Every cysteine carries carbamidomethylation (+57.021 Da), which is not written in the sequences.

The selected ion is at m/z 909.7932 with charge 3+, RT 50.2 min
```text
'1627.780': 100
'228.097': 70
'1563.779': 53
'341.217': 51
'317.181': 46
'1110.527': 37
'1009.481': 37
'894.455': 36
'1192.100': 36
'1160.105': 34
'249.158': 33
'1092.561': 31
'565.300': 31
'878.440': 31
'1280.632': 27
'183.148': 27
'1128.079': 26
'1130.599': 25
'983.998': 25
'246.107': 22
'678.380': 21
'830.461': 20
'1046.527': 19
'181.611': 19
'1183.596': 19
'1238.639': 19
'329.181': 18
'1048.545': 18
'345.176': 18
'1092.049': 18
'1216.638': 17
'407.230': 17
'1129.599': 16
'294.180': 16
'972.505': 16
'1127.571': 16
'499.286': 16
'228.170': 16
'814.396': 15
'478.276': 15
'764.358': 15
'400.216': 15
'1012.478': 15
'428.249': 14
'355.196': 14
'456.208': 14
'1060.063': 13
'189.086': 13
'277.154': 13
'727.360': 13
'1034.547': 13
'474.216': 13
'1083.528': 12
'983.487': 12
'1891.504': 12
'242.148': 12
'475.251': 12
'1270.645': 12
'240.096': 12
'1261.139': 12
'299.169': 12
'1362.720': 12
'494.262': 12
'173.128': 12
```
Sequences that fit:
#1 STGVEASIQVKPSYGLTDSEIASM[+15.9949]IK, secure, 99%
PTMs: oxidation on M24
Elemental formula: C117H195N29O43S
Calculated mass: 2726.3684 Da
Mass error: -3.9 ppm
Share of listed intensity explained: 68%
Observed mass: 2726.358 Da
Order not fixed by the main ion series: S1-T2, A6-S7, I8-V10, P12-Y14, G15-L16, S19-E20, M24-K26
Fragment annotation: [(189.086, "b(2)"), (228.097, "b(3)-18"), (228.170, "internal VK"), (242.148, "internal IQ"), (246.107, "b(3)"), (317.181, "a(4)"), (329.181, "internal SIQ"), (341.217, "internal IQV"), (345.176, "b(4)"), (400.216, "internal ASIQ"), (407.230, "y(3)"), (428.249, "internal SIQV"), (456.208, "b(5)-18"), (474.216, "b(5)"), (494.262, "y(4)"), (565.300, "y(5)"), (678.380, "y(6)"), (727.360, "b(8)-18"), (814.396, "y(15)^2"), (830.461, "y(8)-64"), (878.440, "y(16)^2"), (894.455, "y(8)"), (983.487, "y(18)-17^2"), (1009.481, "y(9)"), (1046.527, "y(10)-64"), (1048.545, "y(19)^2"), (1110.527, "y(10)"), (1127.571, "y(21)^2"), (1128.079, "y(21)^2+i"), (1160.105, "y(22)-64^2"), (1183.596, "y(22)-17^2"), (1192.100, "y(22)^2"), (1216.638, "y(12)-64"), (1261.139, "y(24)-18^2"), (1280.632, "y(12)"), (1563.779, "y(15)-64"), (1627.780, "y(15)")]

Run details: Peptides were generated by digestion with trypsin. Fragment spectra were generated by HCD and measured on Orbitrap Fusion Lumos.